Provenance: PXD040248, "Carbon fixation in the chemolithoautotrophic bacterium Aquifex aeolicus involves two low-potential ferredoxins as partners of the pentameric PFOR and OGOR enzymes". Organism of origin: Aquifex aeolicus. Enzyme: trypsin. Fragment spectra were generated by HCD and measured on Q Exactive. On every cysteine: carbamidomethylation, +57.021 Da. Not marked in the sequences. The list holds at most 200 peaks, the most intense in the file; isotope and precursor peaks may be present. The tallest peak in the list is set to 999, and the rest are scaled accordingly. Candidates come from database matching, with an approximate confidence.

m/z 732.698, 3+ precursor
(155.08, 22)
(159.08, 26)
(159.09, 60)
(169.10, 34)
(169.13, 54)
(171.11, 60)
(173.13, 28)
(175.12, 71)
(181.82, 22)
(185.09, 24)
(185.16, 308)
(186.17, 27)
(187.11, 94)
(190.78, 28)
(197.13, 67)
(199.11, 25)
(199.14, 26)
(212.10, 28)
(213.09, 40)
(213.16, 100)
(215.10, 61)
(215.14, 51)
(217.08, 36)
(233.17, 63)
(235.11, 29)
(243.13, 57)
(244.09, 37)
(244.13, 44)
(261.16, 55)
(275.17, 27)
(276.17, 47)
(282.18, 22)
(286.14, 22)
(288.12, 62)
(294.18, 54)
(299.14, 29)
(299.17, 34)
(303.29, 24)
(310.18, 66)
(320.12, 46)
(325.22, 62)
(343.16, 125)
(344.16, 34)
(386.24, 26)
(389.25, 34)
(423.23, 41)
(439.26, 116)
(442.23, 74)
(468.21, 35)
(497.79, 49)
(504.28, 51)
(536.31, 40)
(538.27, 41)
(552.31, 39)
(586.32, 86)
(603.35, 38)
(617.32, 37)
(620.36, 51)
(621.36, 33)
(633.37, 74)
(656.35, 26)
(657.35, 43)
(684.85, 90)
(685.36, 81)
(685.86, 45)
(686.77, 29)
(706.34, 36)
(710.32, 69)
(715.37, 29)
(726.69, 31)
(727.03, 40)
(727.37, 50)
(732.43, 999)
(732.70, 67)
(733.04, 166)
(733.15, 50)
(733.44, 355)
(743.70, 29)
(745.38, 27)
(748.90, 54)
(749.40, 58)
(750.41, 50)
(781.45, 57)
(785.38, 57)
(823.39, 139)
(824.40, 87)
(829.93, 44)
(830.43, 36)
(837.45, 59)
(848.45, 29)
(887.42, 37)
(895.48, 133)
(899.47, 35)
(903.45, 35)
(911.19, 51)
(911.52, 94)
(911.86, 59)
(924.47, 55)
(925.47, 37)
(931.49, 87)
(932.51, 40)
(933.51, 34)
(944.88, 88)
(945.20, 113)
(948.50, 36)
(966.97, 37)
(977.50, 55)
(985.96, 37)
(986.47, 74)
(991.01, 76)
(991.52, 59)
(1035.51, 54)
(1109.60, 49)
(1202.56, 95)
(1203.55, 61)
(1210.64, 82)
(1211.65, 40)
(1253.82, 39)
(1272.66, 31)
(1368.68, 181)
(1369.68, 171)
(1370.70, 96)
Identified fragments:
mz,ion
310.18,y_2
552.31,y_4
781.45,y_6
895.48,y_7
497.79,y_8++
1109.60,y_9
1210.64,y_10
829.93,y_14++
903.45,y_15++
244.13,b_2
538.27,b_4
710.32,b_6
823.39,b_7
986.47,b_8
1202.56,b_10
887.42,b_15++
726.69,precursor-H2O+++
732.70,precursor+++
727.03,precursor-H2O+++ isotope
727.37,precursor-H2O+++ 2nd isotope
733.04,precursor+++ isotope
824.40,b_7 isotope
830.43,y_14++ isotope
1211.65,y_10 isotope
Suggested sequence: KDFFGDLYTDVNTKEIYK
ID confidence: almost certain
Other candidates: none
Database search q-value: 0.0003
Protein match: 2-isopropylmalate synthase (leuA, O67862)
Protein's organism: Aquifex aeolicus
Stretches of unproven order: K1-D2, G5-D6, T13-K14, Y17-K18